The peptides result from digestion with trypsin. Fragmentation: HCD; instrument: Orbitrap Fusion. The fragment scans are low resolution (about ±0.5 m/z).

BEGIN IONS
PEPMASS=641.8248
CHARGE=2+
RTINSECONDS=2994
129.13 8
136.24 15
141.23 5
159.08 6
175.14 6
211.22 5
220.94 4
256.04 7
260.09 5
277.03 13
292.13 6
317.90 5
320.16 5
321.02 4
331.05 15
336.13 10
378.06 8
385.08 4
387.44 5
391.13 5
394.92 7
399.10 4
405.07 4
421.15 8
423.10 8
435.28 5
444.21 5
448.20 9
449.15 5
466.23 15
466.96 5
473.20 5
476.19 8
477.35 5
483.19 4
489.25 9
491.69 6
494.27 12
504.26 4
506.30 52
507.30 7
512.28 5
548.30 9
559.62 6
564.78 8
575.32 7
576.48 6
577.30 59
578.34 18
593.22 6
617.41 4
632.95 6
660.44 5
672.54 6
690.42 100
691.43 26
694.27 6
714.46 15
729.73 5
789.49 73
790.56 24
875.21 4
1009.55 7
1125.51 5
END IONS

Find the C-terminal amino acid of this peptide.
Arginine, R.

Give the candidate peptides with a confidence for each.
ASDGYVLAPAYR, confident

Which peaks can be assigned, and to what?
690.42: y6, 789.49: y7, 577.30: y5, 506.30: y4, 691.43: y6 isotope, 790.56: y7 isotope, 578.34: y5 isotope, 466.23: a5, 331.05: b4, 136.24: Y immonium, 494.27: b5, 489.25: y4-NH3, 476.19: b5-H2O, 1009.55: y9, 256.04: b3-H2O, 507.30: y4 isotope, 575.32: b6-H2O, 593.22: b6, 632.95: prec-H2O^2, 175.14: y1, 159.08: b2, 141.23: b2-H2O, 320.16: y2-H2O

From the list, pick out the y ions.
y1, y4, y5, y6, y7 and y9.

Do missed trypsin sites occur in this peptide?
The peptide contains none.

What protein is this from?
Uncharacterized protein (BK022_11930, A0A1S1P5M9), residues 99 to 110; number of other genes with the same peptide: 1.